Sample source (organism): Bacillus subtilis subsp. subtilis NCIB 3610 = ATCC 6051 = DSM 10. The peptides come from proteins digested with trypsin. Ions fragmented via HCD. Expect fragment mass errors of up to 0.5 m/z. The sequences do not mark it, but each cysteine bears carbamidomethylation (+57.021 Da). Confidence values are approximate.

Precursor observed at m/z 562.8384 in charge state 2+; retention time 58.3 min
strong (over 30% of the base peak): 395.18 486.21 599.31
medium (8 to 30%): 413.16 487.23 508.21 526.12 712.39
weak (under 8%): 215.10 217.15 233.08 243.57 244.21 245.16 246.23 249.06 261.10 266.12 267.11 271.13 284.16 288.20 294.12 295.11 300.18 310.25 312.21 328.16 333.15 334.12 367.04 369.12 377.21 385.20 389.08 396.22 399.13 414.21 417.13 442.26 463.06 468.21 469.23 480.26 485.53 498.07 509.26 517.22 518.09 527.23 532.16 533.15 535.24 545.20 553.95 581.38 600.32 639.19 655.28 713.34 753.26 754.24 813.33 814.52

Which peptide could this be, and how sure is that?
(pyro)-QSLTLIPTLR
ID confidence: very high, 99%

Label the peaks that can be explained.
284.16 [a3], 288.20 [y2], 294.12 [b3-H2O], 312.21 [b3], 385.20 [a4], 395.18 [b4-H2O], 413.16 [b4], 414.21 [b4 13C], 468.21 [y4-H2O], 469.23 [y4-NH3], 486.21 [y4], 487.23 [y4 13C], 508.21 [b5-H2O], 526.12 [b5], 527.23 [b5 13C], 553.95 [parent-H2O++], 599.31 [y5], 600.32 [y5 13C], 712.39 [y6], 713.34 [y6 13C]

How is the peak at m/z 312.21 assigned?
The ion b3 accounts for m/z 312.21: the first 3 residues (QSL), charge 1+.

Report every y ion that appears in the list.
y2, y4, y5 and y6.

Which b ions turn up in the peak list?
b3, b4 and b5.